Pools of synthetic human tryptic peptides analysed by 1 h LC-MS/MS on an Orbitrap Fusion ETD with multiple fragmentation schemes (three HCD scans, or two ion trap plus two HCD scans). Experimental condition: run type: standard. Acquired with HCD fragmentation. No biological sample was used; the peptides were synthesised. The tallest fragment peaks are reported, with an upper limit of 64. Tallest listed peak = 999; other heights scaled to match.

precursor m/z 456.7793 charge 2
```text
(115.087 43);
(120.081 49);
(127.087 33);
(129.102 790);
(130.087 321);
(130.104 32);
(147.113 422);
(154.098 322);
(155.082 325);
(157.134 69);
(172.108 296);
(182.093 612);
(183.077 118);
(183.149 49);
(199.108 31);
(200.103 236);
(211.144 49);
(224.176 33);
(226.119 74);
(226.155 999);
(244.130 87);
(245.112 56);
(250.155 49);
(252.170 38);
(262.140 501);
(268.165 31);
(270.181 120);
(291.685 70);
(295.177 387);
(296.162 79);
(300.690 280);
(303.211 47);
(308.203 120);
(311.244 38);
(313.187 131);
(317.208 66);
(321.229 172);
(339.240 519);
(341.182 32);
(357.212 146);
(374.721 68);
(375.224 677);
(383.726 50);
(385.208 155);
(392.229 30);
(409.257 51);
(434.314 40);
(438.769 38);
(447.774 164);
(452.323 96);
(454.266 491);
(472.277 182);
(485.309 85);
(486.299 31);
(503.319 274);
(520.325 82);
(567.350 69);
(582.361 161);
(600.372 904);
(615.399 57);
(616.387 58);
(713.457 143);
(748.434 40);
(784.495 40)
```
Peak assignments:
y1 147.113
y2 262.140
y3 375.224
y4 503.319
y5 600.372
y5^2 300.690
y6 713.457
y7 784.495
b2 200.103
b3 313.187
b7^2 383.726
y1-18 129.102
y1-17 130.087
y2-18 244.130
y2-17 245.112
y3-18 357.212
y4-18 485.309
y5-18 582.361
y5-18^2 291.685
b2-18 182.093
b2-17 183.077
b3-18 295.177
b3-17 296.162
b4-18 392.229
b5-18 520.325
b6-18^2 317.208
b7-18 748.434
b7-18^2 374.721
a2 172.108
precursor-18^2 447.774
int. LP-28 183.149
int. LP 211.144
int. PK 226.155
int. LPK 339.240
int. LPKL 452.323
int. PKLD 454.266
Rank 1: QALPKLDK - 99%
Elemental formula: C41H73N11O12
Calculated monoisotopic mass: 911.5440 Da
Matched intensity: 80%
Bonds covered: 7 of 7
Precursor neutral mass: 911.544 Da
Order taken from the database: none